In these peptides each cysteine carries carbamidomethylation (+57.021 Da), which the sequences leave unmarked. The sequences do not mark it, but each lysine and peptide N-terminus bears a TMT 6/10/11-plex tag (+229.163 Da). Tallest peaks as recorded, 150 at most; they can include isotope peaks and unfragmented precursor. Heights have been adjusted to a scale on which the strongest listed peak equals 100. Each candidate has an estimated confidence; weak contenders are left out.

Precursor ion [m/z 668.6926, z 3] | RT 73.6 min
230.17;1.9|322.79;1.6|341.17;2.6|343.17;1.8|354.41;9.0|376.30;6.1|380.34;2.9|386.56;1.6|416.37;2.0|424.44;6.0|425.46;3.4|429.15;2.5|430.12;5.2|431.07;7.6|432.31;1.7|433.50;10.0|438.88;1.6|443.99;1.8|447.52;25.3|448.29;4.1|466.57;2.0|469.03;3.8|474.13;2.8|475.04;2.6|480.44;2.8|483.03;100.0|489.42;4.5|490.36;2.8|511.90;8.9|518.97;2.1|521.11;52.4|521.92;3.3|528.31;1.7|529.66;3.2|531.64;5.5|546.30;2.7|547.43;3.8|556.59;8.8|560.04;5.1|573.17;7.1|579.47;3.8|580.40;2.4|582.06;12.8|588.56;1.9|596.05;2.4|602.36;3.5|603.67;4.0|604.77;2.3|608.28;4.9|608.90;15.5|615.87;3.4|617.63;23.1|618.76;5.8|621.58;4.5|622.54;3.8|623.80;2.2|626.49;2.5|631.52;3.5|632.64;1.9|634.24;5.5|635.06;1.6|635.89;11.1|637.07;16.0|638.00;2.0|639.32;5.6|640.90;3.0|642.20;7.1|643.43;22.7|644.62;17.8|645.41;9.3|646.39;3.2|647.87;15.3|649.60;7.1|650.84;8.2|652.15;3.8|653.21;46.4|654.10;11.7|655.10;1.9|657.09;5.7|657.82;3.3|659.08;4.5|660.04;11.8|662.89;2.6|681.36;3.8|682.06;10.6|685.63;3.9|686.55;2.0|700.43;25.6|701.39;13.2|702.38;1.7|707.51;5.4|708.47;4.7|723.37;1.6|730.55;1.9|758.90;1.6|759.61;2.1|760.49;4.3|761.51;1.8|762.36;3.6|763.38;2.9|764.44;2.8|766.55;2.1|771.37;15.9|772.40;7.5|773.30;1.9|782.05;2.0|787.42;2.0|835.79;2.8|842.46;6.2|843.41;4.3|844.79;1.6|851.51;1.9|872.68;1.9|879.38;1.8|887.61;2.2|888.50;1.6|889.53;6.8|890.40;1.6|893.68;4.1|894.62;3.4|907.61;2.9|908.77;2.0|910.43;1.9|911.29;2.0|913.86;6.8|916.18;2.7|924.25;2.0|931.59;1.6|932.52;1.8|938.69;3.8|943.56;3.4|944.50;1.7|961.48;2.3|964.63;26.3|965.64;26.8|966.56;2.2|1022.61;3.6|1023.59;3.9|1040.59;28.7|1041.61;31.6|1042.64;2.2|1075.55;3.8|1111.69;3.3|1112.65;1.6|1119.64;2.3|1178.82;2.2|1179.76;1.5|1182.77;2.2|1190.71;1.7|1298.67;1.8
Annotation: 354.41 [b4++], 447.52 [b5++], 480.44 [b2], 483.03 [b6++], 511.90 [y12-H2O++], 521.11 [y12++], 546.30 [y6], 556.59 [y13++], 579.47 [b3], 582.06 [b8++], 617.63 [b9++], 643.43 [y7], 653.21 [b10++], 700.43 [y8], 701.39 [y8 M+1], 707.51 [b4], 771.37 [y9], 772.40 [y9 M+1], 842.46 [y10], 843.41 [y10 M+1], 893.68 [b5], 943.56 [y11], 944.50 [y11 M+1], 964.63 [b6], 1040.59 [y12], 1111.69 [y13], 1112.65 [y13 M+1]
Best match: LHVQWAPTAAGPGGGAER [almost certain]
Modified residues: only the fixed ones; Calculated monoisotopic mass: 2003.0540 Da; Source protein: Peroxisomal leader peptide-processing protease (TYSND1, Q2T9J0); Residues: 83-100; Precursor neutral mass: 2003.056 Da; Order not fixed by the main ion series: L1-H2, G13-R18

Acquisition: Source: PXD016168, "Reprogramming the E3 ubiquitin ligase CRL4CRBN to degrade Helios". Organism: Homo sapiens. Conditions of this sample: run type: fraction series; strain: Jurkat; material: cells; health: T-cell acute lymphoblastic leukemia cell line; time: 4 hours; tmt channels: vehicle (DMSO) x3, ALV1 1 µM, ALV2 1 µM; fraction: 16. The enzyme used for digestion was trypsin. Instrument: Orbitrap Fusion Lumos, CID. Fragments were measured at unit resolution, so match them within 0.5 m/z.